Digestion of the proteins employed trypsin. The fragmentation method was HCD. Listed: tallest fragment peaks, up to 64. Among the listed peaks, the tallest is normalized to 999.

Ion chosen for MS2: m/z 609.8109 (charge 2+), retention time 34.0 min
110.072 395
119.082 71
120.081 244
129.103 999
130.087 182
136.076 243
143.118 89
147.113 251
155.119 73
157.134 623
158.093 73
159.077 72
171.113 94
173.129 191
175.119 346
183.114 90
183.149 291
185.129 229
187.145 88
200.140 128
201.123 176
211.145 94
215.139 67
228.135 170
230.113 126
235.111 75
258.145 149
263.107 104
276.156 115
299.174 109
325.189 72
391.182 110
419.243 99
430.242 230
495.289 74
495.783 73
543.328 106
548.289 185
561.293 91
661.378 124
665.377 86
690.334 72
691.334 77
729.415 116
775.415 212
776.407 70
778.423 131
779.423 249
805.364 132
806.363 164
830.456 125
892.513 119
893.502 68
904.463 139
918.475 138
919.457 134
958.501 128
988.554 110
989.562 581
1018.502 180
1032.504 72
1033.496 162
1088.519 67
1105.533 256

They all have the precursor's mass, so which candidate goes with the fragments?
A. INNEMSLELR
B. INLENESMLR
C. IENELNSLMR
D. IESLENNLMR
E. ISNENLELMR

Best fit: E
Per candidate, the matched b and y ions number 3 for A, 4 for B, 3 for C, 3 for D and 9 for E.

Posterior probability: 0.99
Annotation: y1 (175.119), y9 (1105.533), y6 (775.415), a2 (173.129), y4 (548.289), y8 (1018.502), b2 (201.123), y7 (904.463), y5 (661.378), y3 (419.243), b2-H2O (183.114), y1-NH3 (158.093), y9-NH3 (1088.519)